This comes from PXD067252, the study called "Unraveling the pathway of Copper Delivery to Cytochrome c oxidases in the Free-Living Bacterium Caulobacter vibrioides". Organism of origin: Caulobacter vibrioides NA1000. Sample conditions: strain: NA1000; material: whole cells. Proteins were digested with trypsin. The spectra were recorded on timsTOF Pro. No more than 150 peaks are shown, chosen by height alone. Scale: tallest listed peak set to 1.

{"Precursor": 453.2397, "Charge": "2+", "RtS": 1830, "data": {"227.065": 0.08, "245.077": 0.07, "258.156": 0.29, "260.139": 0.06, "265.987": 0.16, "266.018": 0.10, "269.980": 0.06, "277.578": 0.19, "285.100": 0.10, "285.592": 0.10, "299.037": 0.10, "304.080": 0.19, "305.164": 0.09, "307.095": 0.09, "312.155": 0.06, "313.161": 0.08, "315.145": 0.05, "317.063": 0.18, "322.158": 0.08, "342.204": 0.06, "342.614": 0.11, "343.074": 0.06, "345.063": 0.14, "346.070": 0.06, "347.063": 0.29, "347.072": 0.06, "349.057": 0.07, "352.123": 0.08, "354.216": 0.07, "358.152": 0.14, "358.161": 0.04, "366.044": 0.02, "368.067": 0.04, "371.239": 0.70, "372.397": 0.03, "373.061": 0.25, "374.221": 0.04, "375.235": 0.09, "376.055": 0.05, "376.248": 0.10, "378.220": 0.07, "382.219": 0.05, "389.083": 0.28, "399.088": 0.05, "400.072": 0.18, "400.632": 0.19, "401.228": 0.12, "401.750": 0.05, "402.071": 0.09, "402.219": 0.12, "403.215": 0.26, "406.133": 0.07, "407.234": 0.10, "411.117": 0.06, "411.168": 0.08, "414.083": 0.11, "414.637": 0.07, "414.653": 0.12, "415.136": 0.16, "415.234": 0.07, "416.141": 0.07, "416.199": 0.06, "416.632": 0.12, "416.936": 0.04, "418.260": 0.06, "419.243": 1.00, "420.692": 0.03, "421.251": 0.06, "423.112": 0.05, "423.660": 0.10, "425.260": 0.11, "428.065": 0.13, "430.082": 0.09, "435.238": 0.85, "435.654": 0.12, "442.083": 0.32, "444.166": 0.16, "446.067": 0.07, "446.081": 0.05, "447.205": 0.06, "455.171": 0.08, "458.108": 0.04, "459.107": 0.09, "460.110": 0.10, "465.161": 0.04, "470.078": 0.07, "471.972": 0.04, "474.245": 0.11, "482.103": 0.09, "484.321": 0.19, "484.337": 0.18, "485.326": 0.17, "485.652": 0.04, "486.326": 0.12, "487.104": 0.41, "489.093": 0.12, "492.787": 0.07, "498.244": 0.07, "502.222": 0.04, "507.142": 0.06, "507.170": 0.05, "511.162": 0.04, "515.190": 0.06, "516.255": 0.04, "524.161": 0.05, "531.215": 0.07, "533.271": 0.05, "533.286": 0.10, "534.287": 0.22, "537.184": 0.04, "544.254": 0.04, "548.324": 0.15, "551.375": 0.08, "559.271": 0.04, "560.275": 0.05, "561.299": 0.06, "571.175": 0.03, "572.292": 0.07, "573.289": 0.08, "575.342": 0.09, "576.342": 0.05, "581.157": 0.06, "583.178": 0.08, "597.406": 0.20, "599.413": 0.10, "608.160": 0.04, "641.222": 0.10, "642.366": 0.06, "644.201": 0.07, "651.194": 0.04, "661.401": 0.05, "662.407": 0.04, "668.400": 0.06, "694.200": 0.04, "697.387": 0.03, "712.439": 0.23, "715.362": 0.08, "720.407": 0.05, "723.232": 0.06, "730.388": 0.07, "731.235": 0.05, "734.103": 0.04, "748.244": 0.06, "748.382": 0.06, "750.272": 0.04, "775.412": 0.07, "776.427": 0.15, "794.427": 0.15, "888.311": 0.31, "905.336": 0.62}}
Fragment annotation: [(322.158, "y2"), (435.238, "y3"), (548.324, "y4"), (661.401, "y5"), (776.427, "y6"), (245.077, "b2"), (358.161, "b3"), (258.156, "y2-CH4SO"), (371.239, "y3-CH4SO"), (484.321, "y4-CH4SO"), (597.406, "y5-CH4SO"), (712.439, "y6-CH4SO"), (227.065, "b2-H2O"), (662.407, "y5 13C")]
Proposed sequence: EDLLLM[Oxidation]R, probability 90%
Calculated monoisotopic mass: 904.4688 Da; Precursor error: -4.4 ppm; Matched intensity: 18%; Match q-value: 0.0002; Protein: Arginine biosynthesis bifunctional protein ArgJ (argJ, Q9A3Y4); Species: Caulobacter vibrioides; Observed mass: 904.465 Da; Order not fixed by the main ion series: M6-R7